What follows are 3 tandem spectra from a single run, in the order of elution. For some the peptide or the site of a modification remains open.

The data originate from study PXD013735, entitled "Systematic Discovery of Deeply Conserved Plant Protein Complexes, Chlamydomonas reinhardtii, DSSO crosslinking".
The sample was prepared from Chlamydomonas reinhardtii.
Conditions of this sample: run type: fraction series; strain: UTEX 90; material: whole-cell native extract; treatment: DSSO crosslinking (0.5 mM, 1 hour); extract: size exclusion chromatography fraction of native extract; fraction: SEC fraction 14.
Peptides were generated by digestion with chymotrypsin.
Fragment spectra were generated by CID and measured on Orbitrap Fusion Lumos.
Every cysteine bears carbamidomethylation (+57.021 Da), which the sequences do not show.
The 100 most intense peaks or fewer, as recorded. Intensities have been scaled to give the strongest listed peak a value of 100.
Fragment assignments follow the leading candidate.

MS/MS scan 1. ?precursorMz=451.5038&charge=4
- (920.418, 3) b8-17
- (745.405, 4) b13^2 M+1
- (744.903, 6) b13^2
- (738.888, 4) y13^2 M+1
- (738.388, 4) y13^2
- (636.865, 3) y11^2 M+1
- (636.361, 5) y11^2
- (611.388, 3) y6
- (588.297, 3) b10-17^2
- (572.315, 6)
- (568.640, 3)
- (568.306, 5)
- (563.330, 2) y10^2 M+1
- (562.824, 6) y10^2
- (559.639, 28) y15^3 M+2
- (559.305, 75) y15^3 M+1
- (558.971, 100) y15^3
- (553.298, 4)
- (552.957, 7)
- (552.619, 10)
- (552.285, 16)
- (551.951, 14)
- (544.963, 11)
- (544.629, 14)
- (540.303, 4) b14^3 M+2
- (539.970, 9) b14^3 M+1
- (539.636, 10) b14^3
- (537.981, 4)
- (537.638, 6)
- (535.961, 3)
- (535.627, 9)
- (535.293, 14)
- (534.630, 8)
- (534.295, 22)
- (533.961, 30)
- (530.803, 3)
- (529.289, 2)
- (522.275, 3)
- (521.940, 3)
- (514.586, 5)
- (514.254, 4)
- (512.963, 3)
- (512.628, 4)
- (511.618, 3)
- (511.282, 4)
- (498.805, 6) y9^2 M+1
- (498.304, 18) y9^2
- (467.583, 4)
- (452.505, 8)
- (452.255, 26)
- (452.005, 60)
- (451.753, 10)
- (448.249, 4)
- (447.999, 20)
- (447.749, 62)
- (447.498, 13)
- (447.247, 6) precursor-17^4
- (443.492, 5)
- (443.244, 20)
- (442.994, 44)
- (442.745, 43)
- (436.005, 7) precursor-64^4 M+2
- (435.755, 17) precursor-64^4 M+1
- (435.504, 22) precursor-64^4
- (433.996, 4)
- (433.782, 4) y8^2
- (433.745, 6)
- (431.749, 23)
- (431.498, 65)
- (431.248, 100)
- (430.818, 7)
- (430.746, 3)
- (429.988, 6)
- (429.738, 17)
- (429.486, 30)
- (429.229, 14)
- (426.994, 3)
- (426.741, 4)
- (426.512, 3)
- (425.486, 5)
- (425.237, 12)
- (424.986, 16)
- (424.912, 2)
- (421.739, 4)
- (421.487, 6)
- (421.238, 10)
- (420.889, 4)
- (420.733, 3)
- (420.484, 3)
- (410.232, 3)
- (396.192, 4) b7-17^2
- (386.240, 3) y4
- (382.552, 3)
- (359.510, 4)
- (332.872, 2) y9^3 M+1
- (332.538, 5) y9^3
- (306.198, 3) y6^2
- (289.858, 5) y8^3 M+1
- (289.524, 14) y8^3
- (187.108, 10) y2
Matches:
1) KAKGM[Oxidation]FEERVPKAKPA [99%]

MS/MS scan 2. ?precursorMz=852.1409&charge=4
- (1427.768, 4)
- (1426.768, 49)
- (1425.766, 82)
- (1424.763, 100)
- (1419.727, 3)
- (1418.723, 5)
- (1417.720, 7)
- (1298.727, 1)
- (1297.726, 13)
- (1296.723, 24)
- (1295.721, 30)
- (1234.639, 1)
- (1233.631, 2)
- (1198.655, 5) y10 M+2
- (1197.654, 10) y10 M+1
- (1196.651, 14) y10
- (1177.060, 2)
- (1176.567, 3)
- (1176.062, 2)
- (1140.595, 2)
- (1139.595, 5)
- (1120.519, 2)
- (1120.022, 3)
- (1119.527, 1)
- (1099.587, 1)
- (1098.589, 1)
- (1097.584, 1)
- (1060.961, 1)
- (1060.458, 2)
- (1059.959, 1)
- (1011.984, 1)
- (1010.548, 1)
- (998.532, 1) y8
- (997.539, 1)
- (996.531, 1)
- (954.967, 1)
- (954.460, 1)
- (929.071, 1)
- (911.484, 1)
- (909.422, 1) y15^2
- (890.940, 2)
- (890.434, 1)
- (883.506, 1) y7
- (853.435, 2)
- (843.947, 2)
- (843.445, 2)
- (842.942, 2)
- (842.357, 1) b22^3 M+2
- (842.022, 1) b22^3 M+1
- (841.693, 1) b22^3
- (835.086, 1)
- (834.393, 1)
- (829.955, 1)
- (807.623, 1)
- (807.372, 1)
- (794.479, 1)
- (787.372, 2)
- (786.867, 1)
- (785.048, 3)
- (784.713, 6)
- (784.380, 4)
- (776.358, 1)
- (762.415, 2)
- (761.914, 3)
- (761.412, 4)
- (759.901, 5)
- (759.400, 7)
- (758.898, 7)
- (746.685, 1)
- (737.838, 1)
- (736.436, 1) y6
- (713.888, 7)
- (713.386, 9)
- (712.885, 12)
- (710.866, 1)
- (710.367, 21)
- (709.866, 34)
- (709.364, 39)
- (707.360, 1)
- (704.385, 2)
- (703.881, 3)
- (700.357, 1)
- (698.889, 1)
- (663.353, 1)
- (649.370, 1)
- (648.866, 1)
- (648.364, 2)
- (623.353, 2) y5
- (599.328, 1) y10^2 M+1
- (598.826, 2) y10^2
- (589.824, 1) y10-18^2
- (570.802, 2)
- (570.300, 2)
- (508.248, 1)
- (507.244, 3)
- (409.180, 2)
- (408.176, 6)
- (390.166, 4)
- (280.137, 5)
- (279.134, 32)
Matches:
1) ASAPRTEDCVGCKRCETACPTDFLSVRVY [60%]
2) another sequence or form [40%]

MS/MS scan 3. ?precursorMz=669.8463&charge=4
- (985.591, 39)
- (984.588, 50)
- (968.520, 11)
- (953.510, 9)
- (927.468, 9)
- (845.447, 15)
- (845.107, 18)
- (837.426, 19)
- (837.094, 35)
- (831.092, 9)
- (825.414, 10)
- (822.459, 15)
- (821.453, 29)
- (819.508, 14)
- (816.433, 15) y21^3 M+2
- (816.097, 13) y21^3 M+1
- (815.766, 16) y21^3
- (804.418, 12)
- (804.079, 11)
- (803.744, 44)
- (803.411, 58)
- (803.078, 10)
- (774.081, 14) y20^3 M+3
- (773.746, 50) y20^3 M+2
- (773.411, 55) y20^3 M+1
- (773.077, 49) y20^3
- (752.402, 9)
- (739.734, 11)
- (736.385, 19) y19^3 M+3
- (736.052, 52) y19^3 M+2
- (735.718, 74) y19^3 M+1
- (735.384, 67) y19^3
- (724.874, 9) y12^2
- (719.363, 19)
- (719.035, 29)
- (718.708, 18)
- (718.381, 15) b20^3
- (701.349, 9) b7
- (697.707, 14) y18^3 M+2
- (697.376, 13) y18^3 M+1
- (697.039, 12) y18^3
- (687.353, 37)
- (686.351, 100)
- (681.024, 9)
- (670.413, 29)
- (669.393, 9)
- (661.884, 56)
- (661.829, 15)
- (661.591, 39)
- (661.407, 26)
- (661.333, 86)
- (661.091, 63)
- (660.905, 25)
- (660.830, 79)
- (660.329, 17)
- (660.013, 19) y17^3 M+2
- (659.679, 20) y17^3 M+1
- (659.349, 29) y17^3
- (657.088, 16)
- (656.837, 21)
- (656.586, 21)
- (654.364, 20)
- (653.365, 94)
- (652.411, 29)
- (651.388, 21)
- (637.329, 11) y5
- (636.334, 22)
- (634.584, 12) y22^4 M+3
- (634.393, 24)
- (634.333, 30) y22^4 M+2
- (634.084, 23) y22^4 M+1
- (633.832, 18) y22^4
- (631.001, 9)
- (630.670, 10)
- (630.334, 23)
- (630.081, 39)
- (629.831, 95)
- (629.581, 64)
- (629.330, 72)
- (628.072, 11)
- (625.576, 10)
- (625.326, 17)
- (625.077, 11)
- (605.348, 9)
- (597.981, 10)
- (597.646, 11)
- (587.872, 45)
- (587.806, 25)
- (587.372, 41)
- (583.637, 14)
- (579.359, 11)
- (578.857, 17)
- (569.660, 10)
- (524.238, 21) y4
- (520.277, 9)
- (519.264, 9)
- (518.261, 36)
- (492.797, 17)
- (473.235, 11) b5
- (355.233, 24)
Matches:
1) GSSQIDLSVRGQIERVADQLTKEM[Oxidation] [85%]
2) another sequence or form [15%]